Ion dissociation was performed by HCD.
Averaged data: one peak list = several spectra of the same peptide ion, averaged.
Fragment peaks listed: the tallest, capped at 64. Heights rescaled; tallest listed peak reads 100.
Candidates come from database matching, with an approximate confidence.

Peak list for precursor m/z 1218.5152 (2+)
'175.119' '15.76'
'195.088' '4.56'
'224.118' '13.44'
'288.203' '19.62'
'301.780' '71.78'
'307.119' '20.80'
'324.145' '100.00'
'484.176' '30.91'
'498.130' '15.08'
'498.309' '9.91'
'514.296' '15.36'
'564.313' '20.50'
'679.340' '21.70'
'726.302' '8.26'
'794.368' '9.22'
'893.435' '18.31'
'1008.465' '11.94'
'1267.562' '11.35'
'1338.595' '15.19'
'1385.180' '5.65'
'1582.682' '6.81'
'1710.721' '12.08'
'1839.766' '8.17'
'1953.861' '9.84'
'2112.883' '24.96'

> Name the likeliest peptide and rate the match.
WHC(+57.02)LEENEAMQDVDDFELR
How sure: firm, 99%

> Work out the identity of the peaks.
175.119,y1+
288.203,y2+
564.313,y4+
679.340,y5+
794.368,y6+
893.435,y7+
1008.465,y8+
1267.562,y10+
1338.595,y11+
1710.721,y14+
1839.766,y15+
2112.883,y17+
324.145,b2+
484.176,b3+
726.302,b5+

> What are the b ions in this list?
b2, b3 and b5.

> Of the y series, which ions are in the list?
y1, y2, y4, y5, y6, y7, y8, y10, y11, y14, y15 and y17.